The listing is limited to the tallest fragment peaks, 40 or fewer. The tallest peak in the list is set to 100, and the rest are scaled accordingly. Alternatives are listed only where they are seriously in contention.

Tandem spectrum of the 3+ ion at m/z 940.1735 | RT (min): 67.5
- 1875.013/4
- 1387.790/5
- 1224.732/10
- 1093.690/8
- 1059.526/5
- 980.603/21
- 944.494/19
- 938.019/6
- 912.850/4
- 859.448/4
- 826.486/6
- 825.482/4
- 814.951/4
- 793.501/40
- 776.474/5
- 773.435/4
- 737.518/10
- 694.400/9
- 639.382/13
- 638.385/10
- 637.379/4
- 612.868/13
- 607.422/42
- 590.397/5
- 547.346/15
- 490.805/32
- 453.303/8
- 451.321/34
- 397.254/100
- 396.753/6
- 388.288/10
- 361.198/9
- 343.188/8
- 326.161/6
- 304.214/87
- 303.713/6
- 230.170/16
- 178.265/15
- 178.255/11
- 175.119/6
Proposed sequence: [TMTpro]-K[TMTpro]GADIMYTGTLDC[Trioxidation]WRK[TMTpro]
P(correct): 90%
Lower-ranked matches: nothing close
PTMs: a TMTpro tag on the N-terminus, a TMTpro tag on K1, trioxidation on C13 and a TMTpro tag on K16
Formula: C105[13C]21H203N25[15N]6O36S2
Calculated monoisotopic mass: 2817.4975 Da
Mass error: +0.4 ppm
From protein: ADP/ATP translocase 1 (Slc25a4, P48962)
Location: 245-260
Organism: Mus musculus
Neutral mass: 2817.499 Da
Assigned peaks:
y3^2: 397.25
y2^2: 304.21
y2: 607.42
y3: 793.50
y1: 451.32
b4^2: 490.81
b4: 980.60
y4: 944.49
b5^2: 547.35
b6^2: 612.87
b6: 1224.73
b1: 737.52
b7^2: 694.40
b5: 1093.69
int WR: 343.19
b12^2: 938.02
y2-17: 590.40
y3-17: 776.47
b7: 1387.79
y5: 1059.53
b10-18^2: 814.95
b9^2: 773.44
b12: 1875.01

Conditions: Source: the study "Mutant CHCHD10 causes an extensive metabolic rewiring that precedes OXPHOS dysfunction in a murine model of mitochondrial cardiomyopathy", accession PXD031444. Organism(s): Mus musculus. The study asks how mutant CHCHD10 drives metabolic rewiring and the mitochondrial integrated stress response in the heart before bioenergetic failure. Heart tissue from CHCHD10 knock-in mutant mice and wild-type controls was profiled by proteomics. Sample details: material: heart. Proteolytic enzyme: trypsin. Spectra were acquired by HCD fragmentation; the instrument was Orbitrap Fusion Lumos.